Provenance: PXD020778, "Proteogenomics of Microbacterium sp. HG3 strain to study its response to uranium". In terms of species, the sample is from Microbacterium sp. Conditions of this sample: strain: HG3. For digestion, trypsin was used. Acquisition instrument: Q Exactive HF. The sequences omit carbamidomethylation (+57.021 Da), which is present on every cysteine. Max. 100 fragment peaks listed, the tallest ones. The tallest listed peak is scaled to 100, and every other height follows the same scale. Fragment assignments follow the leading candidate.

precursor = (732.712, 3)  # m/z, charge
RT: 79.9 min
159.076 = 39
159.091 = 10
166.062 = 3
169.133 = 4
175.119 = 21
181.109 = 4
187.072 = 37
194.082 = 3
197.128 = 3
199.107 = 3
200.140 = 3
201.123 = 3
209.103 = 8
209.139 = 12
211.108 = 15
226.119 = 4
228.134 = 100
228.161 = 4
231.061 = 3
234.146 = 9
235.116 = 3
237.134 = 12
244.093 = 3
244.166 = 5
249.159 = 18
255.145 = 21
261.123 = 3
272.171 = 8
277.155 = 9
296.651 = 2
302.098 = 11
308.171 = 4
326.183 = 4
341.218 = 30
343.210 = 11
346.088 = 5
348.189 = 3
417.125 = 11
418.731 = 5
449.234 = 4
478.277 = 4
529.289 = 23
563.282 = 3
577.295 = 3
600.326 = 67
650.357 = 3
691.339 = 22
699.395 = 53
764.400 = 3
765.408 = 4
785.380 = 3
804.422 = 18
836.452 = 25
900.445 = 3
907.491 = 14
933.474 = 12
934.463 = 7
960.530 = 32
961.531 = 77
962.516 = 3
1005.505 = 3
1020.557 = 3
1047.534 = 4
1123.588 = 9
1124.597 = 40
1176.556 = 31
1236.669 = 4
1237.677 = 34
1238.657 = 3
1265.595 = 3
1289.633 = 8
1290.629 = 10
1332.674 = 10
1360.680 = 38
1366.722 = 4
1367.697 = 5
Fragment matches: y_1 175.12, y_2 272.17, y_3 343.21, y_4 529.29, y_5 600.33, y_6 699.40, y_7 836.45, y_7++ 418.73, y_8 907.49, b_2 277.16, b_5 691.34, b_6 804.42, b_7 933.47, b_9 1176.56, b_10 1289.63, b_11 1360.68, y_2-NH3 255.15, y_3-NH3 326.18, a_2 249.16, a_11 1332.67, int AH-CO 181.11, int AH 209.10, int HV-CO 209.14, int HV 237.13, int QD 244.09, int AHV 308.17, immonium W 159.09, b_10 iso1 1290.63
Peptide: YLEREIEQDLAHVAWAPR
Match confidence: almost certain, 99%
Mods: none
Chemical formula: C99H150N28O29
Calculated mass: 2195.1124 Da
Intensity explained: 46%
Residues whose order the peaks leave open: Y1-L2, E3-E5, Q8-D9